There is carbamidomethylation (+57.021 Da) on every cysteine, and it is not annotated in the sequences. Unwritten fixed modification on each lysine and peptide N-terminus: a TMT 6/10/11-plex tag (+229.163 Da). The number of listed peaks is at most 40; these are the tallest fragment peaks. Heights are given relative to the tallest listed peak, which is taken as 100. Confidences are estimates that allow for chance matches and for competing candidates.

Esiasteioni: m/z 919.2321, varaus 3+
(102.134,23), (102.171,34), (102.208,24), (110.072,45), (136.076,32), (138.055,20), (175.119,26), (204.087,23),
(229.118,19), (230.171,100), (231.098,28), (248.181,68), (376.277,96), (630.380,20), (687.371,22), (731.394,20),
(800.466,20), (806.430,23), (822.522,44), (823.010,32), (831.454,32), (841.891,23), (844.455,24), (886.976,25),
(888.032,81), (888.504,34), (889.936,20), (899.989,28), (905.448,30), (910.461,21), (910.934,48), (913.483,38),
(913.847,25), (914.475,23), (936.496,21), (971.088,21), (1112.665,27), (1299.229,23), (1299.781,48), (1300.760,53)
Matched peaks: 376.277 y1 +K | 822.522 y10^2 | 1112.665 b6 | 230.171 whole tag
Leading candidate: LKPAEDKEVLEQAQIK, probability 60%
Observed mass: 2754.674 Da

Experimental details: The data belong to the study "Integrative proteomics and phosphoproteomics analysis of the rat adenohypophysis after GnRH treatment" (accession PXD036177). Species sampled: Rattus norvegicus. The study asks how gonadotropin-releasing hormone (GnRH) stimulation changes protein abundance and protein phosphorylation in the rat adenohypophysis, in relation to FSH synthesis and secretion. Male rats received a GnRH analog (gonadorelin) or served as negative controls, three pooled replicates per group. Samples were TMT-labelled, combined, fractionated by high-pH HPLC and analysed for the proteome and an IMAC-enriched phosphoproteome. The sample: material: adenohypophysis; multiplexed conditions: negative control and GnRH (gonadorelin) treated. Proteolysis: trypsin. Note that the data were acquired on Q Exactive HF with HCD fragmentation.